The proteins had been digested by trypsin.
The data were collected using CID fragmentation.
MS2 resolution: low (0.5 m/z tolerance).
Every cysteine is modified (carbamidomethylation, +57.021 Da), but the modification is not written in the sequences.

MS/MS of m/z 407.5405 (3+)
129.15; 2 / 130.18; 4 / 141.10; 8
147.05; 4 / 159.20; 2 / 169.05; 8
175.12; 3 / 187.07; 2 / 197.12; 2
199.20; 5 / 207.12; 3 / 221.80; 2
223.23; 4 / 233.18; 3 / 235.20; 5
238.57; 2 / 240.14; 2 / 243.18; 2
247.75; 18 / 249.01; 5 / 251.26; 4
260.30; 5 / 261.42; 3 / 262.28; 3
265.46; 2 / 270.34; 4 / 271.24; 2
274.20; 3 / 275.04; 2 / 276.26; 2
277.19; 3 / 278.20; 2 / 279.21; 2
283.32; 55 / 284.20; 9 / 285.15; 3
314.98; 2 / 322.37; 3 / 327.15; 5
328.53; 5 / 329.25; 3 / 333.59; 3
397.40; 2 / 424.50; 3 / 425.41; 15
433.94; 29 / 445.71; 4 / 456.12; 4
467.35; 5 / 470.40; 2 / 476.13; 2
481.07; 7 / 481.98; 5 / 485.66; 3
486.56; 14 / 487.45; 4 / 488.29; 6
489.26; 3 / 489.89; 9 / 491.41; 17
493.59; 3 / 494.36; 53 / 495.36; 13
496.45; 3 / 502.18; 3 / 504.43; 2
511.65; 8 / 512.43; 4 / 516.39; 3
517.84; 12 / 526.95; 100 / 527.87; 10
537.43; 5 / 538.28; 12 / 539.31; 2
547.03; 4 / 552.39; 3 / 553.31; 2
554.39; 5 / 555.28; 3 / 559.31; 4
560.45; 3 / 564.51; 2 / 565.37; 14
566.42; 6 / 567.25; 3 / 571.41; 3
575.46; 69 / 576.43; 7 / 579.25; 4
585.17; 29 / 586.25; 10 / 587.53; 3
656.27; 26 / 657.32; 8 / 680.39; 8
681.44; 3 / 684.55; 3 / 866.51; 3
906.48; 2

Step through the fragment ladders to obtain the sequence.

The 3+ precursor ion, m/z 407.5405, has neutral mass 1219.600 Da.

y ladder from the C-terminus, baseline water + proton = 19.018:
y1 147.05: +128.03 = K/Q
y2 260.30: +113.25 = L/I
y4 494.36: +234.06 = maybe A + Y, or F + S, or H + P, or M(+15.99) + S; order not shown
y5 565.37: +71.01 = A
y6 680.39: +115.02 = D
y7 866.51: +186.12 = W
From the last y ion to the whole peptide (MH+): 354.10 = unidentified residues

b-ion series, N-terminus onward, starting at 1.007 (a proton):
b2 169.05: +168.04 = maybe A + P; order not shown
b3 240.14: +71.09 = A
b? 656.27: +416.13 = unidentified residues

Across the two ladders, b 240.14 to the complement of y 866.51: 114.96 = D

What the steps support is <gap 168.04>ADWDA<gap 234.06>L(K/Q); they leave the rest open. L stands for leucine or isoleucine, which have the same mass.

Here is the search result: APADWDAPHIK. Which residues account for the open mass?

168.04: AP, 168.090 by calculation
234.06: PH, 234.112 by calculation
Total: 1219.599 Da calculated, 1219.600 Da from the precursor.

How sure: 99%
Fragment assignments: 526.95 [y9(2+)] | 575.46 [y10(2+)] | 283.32 [y5(2+)] | 494.36 [y4] | 433.94 [y7(2+)] | 656.27 [b6] | 247.75 [y4(2+)] | 491.41 [y8(2+)] | 565.37 [y5] | 495.36 [y4 13C] | 517.84 [y9-H2O(2+)] | 657.32 [b6 13C] | 169.05 [b2] | 141.10 [a2] | 680.39 [y6] | 566.42 [y5 13C] | 260.30 [y2] | 147.05 [y1] | 866.51 [y7] | 681.44 [y6 13C] | 159.20 [Imm-W] | 240.14 [b3]